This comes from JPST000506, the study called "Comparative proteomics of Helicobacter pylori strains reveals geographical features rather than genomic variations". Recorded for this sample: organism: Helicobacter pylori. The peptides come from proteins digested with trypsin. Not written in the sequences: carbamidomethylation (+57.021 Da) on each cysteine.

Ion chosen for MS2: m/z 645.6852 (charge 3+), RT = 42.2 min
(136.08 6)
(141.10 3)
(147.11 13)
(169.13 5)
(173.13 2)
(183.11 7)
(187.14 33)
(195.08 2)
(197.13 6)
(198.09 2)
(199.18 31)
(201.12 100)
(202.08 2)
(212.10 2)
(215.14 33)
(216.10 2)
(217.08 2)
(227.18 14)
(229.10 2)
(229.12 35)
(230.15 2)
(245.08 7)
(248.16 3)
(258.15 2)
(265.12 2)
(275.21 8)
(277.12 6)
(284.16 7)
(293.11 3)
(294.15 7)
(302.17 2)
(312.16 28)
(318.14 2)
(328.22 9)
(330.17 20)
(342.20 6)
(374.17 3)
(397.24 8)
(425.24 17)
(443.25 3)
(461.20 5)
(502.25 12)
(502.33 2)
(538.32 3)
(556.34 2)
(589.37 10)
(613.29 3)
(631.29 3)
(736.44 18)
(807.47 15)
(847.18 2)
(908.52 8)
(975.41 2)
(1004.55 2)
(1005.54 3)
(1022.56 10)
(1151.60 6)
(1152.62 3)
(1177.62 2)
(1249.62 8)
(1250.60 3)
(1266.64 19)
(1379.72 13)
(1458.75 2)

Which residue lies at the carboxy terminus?
It is lysine (K).

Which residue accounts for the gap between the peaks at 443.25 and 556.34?
Gap of 113.09 observed, consistent with residue mass 113.08 for leucine or isoleucine (L/I).

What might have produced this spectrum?
DLTLIIDENTAFSNIKK
Probability correct: 99%

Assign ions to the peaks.
ion	m/z
y1	147.11
y2	275.21
y4	502.33
y5	589.37
y6	736.44
y7	807.47
y8	908.52
y9	1022.56
y10	1151.60
y11	1266.64
y12	1379.72
b2	229.12
b3	330.17
b4	443.25
b5	556.34
y9-H2O	1004.55
y9-NH3	1005.54
y11-NH3	1249.62
b3-H2O	312.16
b4-H2O	425.24
b5-H2O	538.32
a2	201.12
a3	302.17
internal LT-CO	187.14
internal LT-H2O	197.13
internal NT-H2O	198.09
internal LI-CO	199.18
internal SN	202.08
internal LT	215.14
internal NT	216.10
internal DE-CO	217.08
internal LI	227.18
internal DE	245.08
internal LTL	328.22
internal IID	342.20
y10 13C	1152.62

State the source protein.
Phenylalanine--tRNA ligase beta subunit (pheT, A0AAD1DB74, Helicobacter pylori), residues 681 to 697.